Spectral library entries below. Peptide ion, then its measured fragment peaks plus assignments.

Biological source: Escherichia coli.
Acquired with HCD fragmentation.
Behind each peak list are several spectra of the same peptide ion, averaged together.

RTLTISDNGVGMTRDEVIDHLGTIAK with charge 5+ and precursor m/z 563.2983
* 200.140/13 y(2)-H2O
* 201.124/36 y(2)-NH3
* 203.067/12 int. SD
* 218.151/16 y(2)
* 226.119/11
* 229.155/24
* 230.114/11
* 240.135/23
* 244.130/11
* 263.139/17
* 288.204/48
* 370.227/15 y(7) 2+
* 371.241/22 b(3)
* 403.232/13
* 428.260/15
* 444.294/18 a(4)
* 454.279/46 b(4)-H2O
* 472.289/100 b(4)
* 489.305/25 y(5)
* 557.378/33 a(5)
* 585.374/51 b(5)
* 585.974/38 y(16) 3+
* 586.297/32
* 586.643/20
* 602.389/20 y(6)
* 619.333/14
* 638.005/15 y(18) 3+
* 664.343/20
* 672.408/14 b(6)
* 704.337/18
* 721.363/85
* 739.451/15 y(7)
* 787.431/35 b(7)
* 854.476/20 y(8)
* 869.443/16
* 878.458/44 y(16) 2+
* 925.453/91
* 958.498/20 b(9)
* 1012.489/66
* 1017.469/20
Probability: 99%